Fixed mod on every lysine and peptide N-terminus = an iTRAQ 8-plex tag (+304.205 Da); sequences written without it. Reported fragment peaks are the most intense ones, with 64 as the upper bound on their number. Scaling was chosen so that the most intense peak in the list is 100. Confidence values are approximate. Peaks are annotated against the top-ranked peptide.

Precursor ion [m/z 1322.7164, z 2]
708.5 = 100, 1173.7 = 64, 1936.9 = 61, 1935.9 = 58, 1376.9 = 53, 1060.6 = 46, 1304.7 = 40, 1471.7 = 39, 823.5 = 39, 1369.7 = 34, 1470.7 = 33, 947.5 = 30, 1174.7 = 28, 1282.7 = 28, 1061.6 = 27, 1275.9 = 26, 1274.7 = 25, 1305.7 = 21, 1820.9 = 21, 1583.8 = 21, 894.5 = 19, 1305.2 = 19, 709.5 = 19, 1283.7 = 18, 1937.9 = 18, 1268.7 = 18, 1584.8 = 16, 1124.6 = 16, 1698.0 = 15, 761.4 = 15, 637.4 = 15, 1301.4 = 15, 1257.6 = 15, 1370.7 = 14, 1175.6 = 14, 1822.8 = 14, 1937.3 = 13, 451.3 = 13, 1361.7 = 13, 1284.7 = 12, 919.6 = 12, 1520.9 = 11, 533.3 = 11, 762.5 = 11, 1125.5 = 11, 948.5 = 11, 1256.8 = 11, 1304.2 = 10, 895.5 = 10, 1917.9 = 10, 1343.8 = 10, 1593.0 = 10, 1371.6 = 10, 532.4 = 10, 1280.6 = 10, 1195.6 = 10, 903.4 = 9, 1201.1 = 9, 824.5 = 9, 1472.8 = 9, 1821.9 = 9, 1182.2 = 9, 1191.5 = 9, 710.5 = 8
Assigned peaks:
y1 +K: 451.3
y2 +W: 637.4
y3 +A: 708.5
y4 +N[+0.9840]: 823.5
y5 +A: 894.5
y7 +TE: 1124.6
y9 +GT: 1282.7
y10 +S: 1369.7
y11 +T: 1470.7
y12 +L: 1583.8
b2 +IN: 532.4
b4 +TQ: 761.4
b5 +W: 947.5
b6 +L: 1060.6
b7 +L: 1173.7
b8 +T: 1274.7
b9 +S: 1361.7
b14: 1820.9
b15 +N[+0.9840]: 1935.9
b8-H2O: 1256.8
b8-NH3: 1257.6
b9-H2O: 1343.8
b15-H2O: 1917.9
a5: 919.6
y3 iso1: 709.5
y4 iso1: 824.5
y5 iso1: 895.5
b5 iso1: 948.5
b6 iso1: 1061.6
y7 iso1: 1125.5
b7 iso1: 1174.7
y9 iso1: 1283.7
y10 iso1: 1370.7
y12 iso1: 1584.8
b14 iso1: 1821.9
b15 iso1: 1936.9
Rank 1: INTQWLLTSGTTEAN[+0.9840]AWK at M+1
Estimated probability: 80%
Neutral mass: 2643.418 Da (M+1 peak)

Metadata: The analysed material came from Homo sapiens. Sample conditions: material: brain frontal lobe extract; clinical group: non-dementia postmortem; extract: streptavidin affinity capture eluate with biotinylated somatostatin peptide baits; mixed baits: SST28, SST14, SST14Δ7–10 control. Digestion: trypsin. The measurements used Orbitrap Fusion ETD as the mass spectrometer and CID for fragmentation. MS2 resolution: low (0.5 m/z tolerance).